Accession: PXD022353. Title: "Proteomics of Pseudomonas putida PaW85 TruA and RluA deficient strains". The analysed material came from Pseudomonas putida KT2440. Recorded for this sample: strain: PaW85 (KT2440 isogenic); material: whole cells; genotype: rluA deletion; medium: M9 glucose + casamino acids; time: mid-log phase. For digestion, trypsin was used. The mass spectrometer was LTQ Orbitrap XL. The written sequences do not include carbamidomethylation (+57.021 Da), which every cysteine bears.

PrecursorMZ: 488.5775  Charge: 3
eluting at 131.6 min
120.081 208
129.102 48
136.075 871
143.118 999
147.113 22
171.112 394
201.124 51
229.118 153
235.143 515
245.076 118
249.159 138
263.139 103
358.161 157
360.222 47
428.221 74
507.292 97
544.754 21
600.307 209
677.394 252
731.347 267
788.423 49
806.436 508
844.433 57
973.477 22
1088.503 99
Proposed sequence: VYLDELMTAHGSK
Confidence: 99%
Modified residues: none
Formula: C64H102N16O21S
Intensity explained: 51%
Bond coverage: 8 of 12
Taxon: Pseudomonas putida
Precursor neutral mass: 1462.711 Da
Stretches of unproven order: V1-Y2, T8-A9, H10-S12
Fragment matches:
Imm-Y: 136.075
a2: 235.143
y7: 731.347
y6: 600.307
int(LDE): 358.161
int(LD): 229.118
int(DE): 245.076
b2: 263.139
y10: 1088.503
y4: 428.221
y8: 844.433
int(LD-CO): 201.124
y1-H2O: 129.102
y9: 973.477
y1: 147.113
y10^2: 544.754